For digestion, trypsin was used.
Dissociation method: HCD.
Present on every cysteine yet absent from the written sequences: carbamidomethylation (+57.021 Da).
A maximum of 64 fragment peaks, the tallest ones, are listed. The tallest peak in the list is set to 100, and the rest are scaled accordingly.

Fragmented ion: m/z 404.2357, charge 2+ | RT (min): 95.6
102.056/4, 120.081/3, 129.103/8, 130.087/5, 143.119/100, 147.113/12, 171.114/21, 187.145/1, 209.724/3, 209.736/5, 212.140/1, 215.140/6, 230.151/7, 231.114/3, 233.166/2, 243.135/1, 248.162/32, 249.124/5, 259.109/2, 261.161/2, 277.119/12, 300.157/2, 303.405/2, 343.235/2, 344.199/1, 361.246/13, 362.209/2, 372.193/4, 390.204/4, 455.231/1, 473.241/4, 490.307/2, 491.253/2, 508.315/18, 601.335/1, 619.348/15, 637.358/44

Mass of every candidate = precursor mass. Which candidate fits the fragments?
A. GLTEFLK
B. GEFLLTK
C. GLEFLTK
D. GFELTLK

C, that is, GLEFLTK.

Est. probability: 99%
Identified fragments: 102.056 (immonium E), 120.081 (immonium F), 129.103 (y1-H2O), 130.087 (y1-NH3), 143.119 (a2), 147.113 (y1), 171.114 (b2), 187.145 (internal-LT-CO), 215.140 (internal-LT), 230.151 (y2-H2O), 233.166 (internal-FL-CO), 243.135 (internal-LE), 248.162 (y2), 249.124 (internal-EF-CO), 259.109 (internal-EF-H2O), 261.161 (internal-FL), 277.119 (internal-EF), 300.157 (b3), 343.235 (y3-H2O), 344.199 (internal-FLT-H2O), 361.246 (y3), 362.209 (internal-FLT), 372.193 (internal-LEF-H2O), 390.204 (internal-LEF), 490.307 (y4-H2O), 491.253 (internal-EFLT), 508.315 (y4), 619.348 (y5-H2O), 637.358 (y5)